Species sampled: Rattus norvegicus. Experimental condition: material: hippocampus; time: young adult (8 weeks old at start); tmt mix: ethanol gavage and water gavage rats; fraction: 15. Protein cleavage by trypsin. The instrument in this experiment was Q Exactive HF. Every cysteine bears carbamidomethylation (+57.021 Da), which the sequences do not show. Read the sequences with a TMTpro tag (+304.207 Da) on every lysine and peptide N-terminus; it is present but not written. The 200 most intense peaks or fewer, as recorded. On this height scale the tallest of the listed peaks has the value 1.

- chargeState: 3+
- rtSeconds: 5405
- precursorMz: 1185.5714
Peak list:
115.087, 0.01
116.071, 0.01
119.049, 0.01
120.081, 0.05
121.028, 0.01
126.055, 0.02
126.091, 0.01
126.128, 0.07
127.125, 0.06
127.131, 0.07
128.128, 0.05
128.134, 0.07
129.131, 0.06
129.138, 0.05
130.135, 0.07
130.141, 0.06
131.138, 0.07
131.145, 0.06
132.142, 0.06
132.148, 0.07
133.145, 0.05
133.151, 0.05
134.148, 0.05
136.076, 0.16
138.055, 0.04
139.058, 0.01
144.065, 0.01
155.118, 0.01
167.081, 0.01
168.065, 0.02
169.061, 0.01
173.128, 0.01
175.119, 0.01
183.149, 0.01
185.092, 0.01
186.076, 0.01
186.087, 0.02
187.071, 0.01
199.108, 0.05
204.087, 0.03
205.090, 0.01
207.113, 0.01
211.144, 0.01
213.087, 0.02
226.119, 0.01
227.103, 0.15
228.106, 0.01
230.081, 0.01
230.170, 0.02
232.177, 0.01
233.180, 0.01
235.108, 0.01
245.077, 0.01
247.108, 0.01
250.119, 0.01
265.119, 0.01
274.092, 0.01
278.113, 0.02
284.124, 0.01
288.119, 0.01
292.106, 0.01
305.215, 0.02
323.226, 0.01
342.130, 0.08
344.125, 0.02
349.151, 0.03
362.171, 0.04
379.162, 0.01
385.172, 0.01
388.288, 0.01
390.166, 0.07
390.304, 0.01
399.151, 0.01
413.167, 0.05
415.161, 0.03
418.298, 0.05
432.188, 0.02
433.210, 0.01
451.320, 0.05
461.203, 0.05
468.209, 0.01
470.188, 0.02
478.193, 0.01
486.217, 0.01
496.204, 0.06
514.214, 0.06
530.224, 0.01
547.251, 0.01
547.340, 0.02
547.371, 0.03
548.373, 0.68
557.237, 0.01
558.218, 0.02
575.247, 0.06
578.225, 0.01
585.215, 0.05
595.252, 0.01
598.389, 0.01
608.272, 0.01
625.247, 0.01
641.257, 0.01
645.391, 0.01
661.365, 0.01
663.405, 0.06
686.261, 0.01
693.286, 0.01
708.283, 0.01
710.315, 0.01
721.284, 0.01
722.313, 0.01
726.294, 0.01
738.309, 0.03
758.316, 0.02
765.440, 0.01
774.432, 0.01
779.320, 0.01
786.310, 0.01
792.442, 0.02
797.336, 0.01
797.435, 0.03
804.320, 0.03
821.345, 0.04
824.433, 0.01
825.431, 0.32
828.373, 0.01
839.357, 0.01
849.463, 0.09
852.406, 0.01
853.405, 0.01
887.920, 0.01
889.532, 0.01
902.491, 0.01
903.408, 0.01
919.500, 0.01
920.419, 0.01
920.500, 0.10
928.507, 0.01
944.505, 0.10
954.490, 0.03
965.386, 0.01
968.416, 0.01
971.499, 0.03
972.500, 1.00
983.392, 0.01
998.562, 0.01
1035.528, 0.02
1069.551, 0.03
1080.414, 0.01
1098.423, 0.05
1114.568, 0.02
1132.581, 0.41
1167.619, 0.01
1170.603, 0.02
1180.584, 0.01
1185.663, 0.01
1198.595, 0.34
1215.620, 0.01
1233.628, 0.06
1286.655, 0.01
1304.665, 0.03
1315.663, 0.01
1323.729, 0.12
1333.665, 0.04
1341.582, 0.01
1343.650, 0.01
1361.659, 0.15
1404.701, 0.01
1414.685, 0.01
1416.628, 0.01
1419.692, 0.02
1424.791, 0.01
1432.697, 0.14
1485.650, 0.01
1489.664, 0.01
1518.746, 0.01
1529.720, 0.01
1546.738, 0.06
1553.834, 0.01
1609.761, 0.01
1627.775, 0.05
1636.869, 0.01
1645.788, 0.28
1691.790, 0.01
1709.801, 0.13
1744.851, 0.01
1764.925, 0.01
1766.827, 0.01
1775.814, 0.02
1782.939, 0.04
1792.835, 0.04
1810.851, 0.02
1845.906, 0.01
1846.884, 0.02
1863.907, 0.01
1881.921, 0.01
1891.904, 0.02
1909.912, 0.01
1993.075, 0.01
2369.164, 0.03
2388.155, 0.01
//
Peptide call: IEDYFPEYANYTVPEDATPDAGEDPK - 99%
Elemental formula: C148[13C]14H234N30[15N]4O55
Calculated mass: 3553.6910 Da
Precursor error: +0.4 ppm
Matched intensity: 84%
Bond coverage: 23 of 25
Residues the ladder does not order: D3-Y4, P14-E15
Peak labels: immonium F at 120.081, reporter at 126.128, reporter at 127.125, reporter at 127.131, reporter at 128.128, reporter at 128.134, reporter at 129.131, reporter at 129.138, reporter at 130.135, reporter at 130.141, reporter at 131.138, reporter at 131.145, reporter at 132.142, reporter at 132.148, reporter at 133.145, reporter at 133.151, reporter at 134.148, immonium Y at 136.076, PD-CO internal at 185.092, AN internal at 186.087, DA internal at 187.071, TP internal at 199.108, YA-CO internal at 207.113, PD internal at 213.087, PE internal at 227.103, PE internal 13C at 228.106, YA internal at 235.108, ED internal at 245.077, YT-H2O internal at 247.108, NY-CO internal at 250.119, YT internal at 265.119, NY internal at 278.113, PDA internal at 284.124, DAT internal at 288.119, cleaved tag at 305.215, PED internal at 342.130, YAN internal at 349.151, NYT internal at 379.162, DATP internal at 385.172, PEY internal at 390.166, a1 at 390.304, GEDP internal at 399.151, PEDA internal at 413.167, b1 at 418.298, y1 at 451.320, PEYA internal at 461.203, PDAGE internal at 470.188, EYAN internal at 478.193, PEDAT internal at 514.214, b2 at 547.340, y2 at 548.373, PEYAN internal at 575.247, PDAGED internal at 585.215, y3-H2O at 645.391, y3 at 663.405, PEYANY internal at 738.309, y4-H2O at 774.432, y4 at 792.442, a4 at 797.435, b4 at 825.431, y5 at 849.463, y6-H2O at 902.491, y6 at 920.500, a5 at 944.505, b5-H2O at 954.490, b5 at 972.500, y7 at 1035.528, b6 at 1069.551, y8-H2O at 1114.568, y8 at 1132.581, a7 at 1170.603, b7-H2O at 1180.584, b7 at 1198.595, y9-H2O at 1215.620, y9 at 1233.628, y10-H2O at 1286.655, y10 at 1304.665, a8 at 1333.665, b8-H2O at 1343.650, b8 at 1361.659, a9 at 1404.701, b9-H2O at 1414.685, y11 at 1419.692, b9 at 1432.697, a10 at 1518.746, b10-NH3 at 1529.720, b10 at 1546.738, y13-H2O at 1627.775, y13 at 1645.788, b11-H2O at 1691.790, b11 at 1709.801, y14 at 1744.851, b12-H2O at 1792.835, b12 at 1810.851, y15 at 1845.906, a13 at 1881.921, b13-H2O at 1891.904, b13 at 1909.912